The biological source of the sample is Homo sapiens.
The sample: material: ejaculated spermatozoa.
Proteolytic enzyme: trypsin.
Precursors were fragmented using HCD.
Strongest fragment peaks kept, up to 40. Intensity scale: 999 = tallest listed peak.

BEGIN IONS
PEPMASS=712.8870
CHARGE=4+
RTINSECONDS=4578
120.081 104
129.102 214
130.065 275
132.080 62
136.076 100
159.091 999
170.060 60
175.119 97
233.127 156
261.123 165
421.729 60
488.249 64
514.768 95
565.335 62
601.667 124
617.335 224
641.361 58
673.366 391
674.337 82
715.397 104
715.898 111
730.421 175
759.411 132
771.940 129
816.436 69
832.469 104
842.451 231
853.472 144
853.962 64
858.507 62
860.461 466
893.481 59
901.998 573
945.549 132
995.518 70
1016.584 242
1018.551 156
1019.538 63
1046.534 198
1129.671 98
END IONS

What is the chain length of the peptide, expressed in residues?
25 residues long.

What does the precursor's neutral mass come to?
The calculation (m/z − 1.00728) × 4 returns 2847.519 Da.

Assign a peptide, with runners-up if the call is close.
RPGIYTATWPYLNWIASKIGSNALR
Estimated probability: 99%

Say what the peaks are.
136.076 immonium Y | 159.091 immonium W | 175.119 y1 | 233.127 int PY-CO | 261.123 int PY | 421.729 b8-H2O^2+ | 488.249 int PYLN | 514.768 b9-H2O^2+ | 565.335 y11^2+ | 601.667 y16^3+ | 617.335 y6 | 715.397 y13^2+ | 715.898 y13^2+ isotope | 730.421 y7 | 759.411 b7 | 771.940 y14^2+ | 832.469 a8 | 842.451 b8-H2O | 853.472 y15^2+ | 858.507 y8 | 860.461 b8 | 893.481 y16-NH3^2+ | 901.998 y16^2+ | 945.549 y9 | 1016.584 y10 | 1018.551 a9 | 1046.534 b9 | 1129.671 y11

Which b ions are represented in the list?
b7, b8 and b9.

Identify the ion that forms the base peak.
The peak at m/z 159.091 is immonium W: the immonium ion of tryptophan.

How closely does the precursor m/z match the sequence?
The mass error is +0.2 ppm, as the calculated m/z is 712.8869.

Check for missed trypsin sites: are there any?
1 missed, following K18.